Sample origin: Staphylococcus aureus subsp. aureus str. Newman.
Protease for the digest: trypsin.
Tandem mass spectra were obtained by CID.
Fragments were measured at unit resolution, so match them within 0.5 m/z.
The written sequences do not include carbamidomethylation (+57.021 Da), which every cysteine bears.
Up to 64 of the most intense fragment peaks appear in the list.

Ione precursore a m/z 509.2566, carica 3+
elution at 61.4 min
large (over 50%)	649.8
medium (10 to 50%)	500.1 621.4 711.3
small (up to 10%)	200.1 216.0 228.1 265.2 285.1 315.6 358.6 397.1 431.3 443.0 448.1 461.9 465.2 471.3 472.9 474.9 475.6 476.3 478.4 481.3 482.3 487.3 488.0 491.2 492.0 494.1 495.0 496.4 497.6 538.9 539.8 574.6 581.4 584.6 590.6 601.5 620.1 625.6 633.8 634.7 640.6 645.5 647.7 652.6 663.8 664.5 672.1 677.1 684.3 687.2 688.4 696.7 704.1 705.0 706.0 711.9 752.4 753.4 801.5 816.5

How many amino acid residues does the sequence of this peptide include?
It contains 14 residues.

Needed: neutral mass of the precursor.
That works out to 1524.748 Da: (m/z − 1.00728) × 3.

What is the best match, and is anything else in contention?
- NLGYGVTHYAAFGR	high, 99%

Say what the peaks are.
200.1: a2+; 228.1: b2+; 461.9: y8++; 538.9: b10++; 539.8: y10++; 621.4: y11++; 649.8: y12++

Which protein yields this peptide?
UPF0316 protein NWMN_1849 (NWMN_1849, A6QID9), residues 114 to 127.

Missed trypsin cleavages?
None were missed.

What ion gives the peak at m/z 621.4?
The signal at m/z 621.4 corresponds to y11++, namely the last 11 residues (YGVTHYAAFGR), charge 2+.